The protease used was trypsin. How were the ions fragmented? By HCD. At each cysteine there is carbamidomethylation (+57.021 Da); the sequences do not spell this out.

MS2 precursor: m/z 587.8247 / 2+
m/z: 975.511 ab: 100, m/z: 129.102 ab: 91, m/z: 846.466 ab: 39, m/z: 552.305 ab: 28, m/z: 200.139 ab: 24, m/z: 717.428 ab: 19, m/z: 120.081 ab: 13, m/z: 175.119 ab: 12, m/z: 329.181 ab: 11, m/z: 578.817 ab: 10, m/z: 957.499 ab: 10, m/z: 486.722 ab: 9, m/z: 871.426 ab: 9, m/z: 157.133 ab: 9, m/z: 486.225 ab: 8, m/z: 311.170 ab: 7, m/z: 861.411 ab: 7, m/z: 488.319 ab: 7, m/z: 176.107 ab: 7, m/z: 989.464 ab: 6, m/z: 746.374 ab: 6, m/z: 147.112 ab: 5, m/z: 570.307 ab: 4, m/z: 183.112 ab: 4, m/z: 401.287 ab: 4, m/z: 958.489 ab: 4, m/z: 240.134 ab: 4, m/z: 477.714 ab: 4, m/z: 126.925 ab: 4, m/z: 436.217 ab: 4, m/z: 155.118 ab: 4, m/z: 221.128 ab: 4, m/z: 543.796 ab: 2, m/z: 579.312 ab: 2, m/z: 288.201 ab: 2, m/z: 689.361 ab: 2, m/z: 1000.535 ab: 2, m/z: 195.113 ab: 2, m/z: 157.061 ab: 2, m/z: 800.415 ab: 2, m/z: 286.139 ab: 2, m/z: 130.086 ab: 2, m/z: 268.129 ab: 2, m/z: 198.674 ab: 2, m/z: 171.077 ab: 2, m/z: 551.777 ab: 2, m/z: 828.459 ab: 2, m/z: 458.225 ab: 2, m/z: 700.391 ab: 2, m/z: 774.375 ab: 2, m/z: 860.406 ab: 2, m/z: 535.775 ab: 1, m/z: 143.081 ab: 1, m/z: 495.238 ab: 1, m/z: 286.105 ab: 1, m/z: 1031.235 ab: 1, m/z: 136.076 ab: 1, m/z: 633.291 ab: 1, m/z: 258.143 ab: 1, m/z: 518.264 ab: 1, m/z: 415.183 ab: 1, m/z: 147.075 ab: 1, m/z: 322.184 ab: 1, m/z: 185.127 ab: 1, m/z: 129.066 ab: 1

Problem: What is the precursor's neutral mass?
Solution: The expression (m/z − 1.00728) × 2 evaluates to 1173.635 Da.

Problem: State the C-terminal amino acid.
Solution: R, that is, arginine.

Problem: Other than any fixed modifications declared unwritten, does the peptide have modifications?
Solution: Nope.

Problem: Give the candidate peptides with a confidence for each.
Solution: AKEEQTSLLR, almost certain, 99%

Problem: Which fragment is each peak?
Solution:
y1: 175.119
b2-NH3: 183.112
b2: 200.139
int(KE-H2O): 240.134
int(KE): 258.143
y2: 288.201
b3-H2O: 311.170
b3: 329.181
y3: 401.287
b4: 458.225
y4: 488.319
y9-NH3++: 543.796
y9++: 552.305
precursor-H2O++: 578.817
precursor-NH3++: 579.312
y6-NH3: 700.391
y6: 717.428
y7-H2O: 828.459
y7: 846.466
y8-H2O: 957.499
y8-NH3: 958.489
y8: 975.511
b9: 1000.535

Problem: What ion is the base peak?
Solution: Identity of m/z 975.511: y8 - the last 8 residues (EEQTSLLR), charge 1+.

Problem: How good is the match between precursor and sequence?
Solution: Compared with the calculated m/z (587.8250), the error amounts to -0.4 ppm.